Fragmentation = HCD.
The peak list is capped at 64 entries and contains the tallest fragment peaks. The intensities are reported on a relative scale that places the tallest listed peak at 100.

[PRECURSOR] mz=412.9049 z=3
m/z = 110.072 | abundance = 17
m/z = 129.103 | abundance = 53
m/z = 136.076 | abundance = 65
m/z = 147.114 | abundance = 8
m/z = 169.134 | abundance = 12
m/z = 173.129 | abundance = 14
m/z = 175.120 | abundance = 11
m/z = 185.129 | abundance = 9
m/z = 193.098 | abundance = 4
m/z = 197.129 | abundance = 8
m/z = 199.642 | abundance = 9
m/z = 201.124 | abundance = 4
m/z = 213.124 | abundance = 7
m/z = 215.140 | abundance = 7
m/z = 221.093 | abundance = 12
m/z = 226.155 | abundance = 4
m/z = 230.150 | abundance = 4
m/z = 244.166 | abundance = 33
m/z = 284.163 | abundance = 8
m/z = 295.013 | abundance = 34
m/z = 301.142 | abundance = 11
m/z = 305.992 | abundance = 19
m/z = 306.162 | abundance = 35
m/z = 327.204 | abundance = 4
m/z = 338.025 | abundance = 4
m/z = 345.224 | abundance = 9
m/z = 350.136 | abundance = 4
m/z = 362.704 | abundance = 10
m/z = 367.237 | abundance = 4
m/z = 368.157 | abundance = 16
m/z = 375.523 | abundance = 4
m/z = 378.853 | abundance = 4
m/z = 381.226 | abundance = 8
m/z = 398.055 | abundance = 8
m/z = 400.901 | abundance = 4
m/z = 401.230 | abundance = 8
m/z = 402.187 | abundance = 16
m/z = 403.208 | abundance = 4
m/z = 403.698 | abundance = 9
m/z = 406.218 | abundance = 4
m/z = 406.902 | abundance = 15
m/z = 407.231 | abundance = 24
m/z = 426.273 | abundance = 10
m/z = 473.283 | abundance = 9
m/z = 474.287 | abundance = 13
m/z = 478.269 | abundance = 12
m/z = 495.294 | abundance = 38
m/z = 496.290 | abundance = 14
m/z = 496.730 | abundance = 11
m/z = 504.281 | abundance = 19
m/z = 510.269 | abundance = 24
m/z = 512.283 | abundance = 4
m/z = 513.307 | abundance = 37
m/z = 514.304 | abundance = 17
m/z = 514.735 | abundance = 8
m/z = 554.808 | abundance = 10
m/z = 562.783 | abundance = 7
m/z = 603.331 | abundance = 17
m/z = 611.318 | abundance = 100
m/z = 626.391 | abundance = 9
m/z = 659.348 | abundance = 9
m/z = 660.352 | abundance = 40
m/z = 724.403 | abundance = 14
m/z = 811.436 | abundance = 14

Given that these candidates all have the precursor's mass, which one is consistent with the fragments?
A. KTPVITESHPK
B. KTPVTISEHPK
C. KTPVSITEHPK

C fits best.

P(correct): 99%
Matched peaks:
ion	m/z
y1 +K	147.114
y2 +P	244.166
y3 +H	381.226
y4 +E	510.269
y5 +T	611.318
y5^2	306.162
y6 +I	724.403
y6^2	362.704
y7 +S	811.436
y7^2	406.218
y9^2 +PV	504.281
y10^2 +T	554.808
b2 +KT	230.150
b3 +P	327.204
b4 +V	426.273
b5 +S	513.307
b6 +I	626.391
y1-H2O	129.103
y2-H2O	226.155
b2-NH3	213.124
b5-H2O	495.294
precursor-H2O^3	406.902
precursor-NH3^3	407.231
int(PV-CO)	169.134
int(SI-CO)	173.129
int(PV)	197.129
int(SI)	201.124
int(IT)	215.140
int(PVS)	284.163
int(TEH)	368.157
imm H	110.072